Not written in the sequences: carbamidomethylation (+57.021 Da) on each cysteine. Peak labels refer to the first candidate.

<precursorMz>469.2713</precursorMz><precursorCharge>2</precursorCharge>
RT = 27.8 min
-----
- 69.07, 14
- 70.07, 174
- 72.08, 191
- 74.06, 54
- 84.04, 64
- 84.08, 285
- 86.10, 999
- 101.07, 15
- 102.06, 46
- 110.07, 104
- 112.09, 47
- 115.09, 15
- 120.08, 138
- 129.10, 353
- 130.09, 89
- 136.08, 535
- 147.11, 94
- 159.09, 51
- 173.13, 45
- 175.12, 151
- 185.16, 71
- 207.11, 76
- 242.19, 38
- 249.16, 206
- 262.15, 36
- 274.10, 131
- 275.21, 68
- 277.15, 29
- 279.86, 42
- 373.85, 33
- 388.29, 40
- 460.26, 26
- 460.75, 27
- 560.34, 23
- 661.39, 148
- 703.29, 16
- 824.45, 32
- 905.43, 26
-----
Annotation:
| m/z | ion |
|---|---|
| 147.11 | y1+ +K |
| 275.21 | y2+ +K |
| 388.29 | y3+ +L |
| 560.34 | y5+ +GD |
| 661.39 | y6+ +T |
| 824.45 | y7+ +Y |
| 277.15 | b2+ +LY |
| 129.10 | y1-H2O+ |
| 130.09 | y1-NH3+ |
| 249.16 | a2+ |
| 460.75 | precursor-NH3++ |
| 242.19 | int(LK) |
| 274.10 | int(TGD) |
| 74.06 | T immonium |
| 84.08 | K-NH3 immonium |
| 86.10 | L/I immonium |
| 136.08 | Y immonium |
Sequence: LYTGDLKK 99%
Calculated mass: 936.5280 Da
Neutral mass: 936.528 Da

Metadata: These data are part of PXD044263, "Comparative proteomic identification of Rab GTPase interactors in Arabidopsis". The sample is from Arabidopsis thaliana. Proteins were digested with trypsin. MS instrument: Q Exactive.